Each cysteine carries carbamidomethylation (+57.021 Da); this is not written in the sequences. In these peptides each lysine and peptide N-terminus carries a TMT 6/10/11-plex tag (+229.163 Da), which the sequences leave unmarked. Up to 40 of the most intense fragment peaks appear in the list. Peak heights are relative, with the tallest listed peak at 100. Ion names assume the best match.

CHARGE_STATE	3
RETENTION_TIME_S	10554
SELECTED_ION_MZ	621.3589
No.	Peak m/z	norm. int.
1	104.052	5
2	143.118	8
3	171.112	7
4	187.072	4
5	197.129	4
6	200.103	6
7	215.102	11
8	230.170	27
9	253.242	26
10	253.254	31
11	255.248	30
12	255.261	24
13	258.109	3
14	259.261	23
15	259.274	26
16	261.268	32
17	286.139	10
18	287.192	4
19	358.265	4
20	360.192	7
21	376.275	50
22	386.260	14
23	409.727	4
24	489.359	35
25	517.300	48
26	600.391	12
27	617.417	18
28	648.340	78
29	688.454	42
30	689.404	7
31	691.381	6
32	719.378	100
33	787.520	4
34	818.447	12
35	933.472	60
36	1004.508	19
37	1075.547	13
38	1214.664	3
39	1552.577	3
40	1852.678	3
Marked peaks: 104.052 [M immonium]; 143.118 [internal-AV-CO]; 171.112 [internal-AV]; 187.072 [internal-DA]; 200.103 [internal-AQ]; 215.102 [internal-VD]; 230.170 [tag ion]; 258.109 [internal-DAA]; 286.139 [internal-AVD]; 287.192 [b_1]; 358.265 [a_2]; 376.275 [y_1]; 386.260 [b_2]; 489.359 [y_2]; 517.300 [b_3]; 600.391 [y_3-NH3]; 617.417 [y_3]; 648.340 [b_4]; 688.454 [y_4]; 691.381 [a_5]; 719.378 [b_5]; 787.520 [y_5]; 818.447 [b_6]; 933.472 [b_7]; 1004.508 [b_8]; 1075.547 [b_9]
Call: GVMMAVDAAVAQLK (prob. 75%)
Observed mass: 1861.055 Da

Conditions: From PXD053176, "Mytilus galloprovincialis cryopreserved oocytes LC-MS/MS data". Sampled organism(s): Mytilus galloprovincialis. Sample conditions: material: oocytes; multiplexed conditions: seawater control, DMSO 1.5 M, ethylene glycol 1.5 M, each cryoprotectant with flash freezing or monitored slow freezing; fraction: 7. The sample was digested using trypsin. Acquisition instrument: LTQ Orbitrap Elite.